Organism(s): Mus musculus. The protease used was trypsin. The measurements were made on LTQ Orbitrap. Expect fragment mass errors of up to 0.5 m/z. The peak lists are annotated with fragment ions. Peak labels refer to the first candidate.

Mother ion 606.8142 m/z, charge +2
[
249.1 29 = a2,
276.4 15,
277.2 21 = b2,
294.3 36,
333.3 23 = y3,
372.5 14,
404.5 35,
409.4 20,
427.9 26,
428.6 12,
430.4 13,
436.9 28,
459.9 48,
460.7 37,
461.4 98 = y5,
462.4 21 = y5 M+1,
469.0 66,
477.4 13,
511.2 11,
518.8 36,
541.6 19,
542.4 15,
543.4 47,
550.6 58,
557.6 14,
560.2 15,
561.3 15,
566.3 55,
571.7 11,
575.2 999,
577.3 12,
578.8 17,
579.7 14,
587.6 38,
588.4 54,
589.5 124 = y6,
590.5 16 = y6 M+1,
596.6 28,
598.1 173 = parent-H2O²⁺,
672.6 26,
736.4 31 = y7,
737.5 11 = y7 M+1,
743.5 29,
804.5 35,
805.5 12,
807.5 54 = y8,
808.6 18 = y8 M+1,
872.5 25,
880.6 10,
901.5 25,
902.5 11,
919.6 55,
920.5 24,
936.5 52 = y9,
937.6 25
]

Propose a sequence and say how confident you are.
LYEAM[Oxidation]KGAGTR
ID confidence: very strong, 99%
Lower-ranked matches: none

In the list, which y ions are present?
y3, y5, y6, y7, y8 and y9.

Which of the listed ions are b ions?
b2.

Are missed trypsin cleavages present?
1, located after K6.

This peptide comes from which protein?
Annexin A1 (Anxa1, P10107), residues 282 to 292.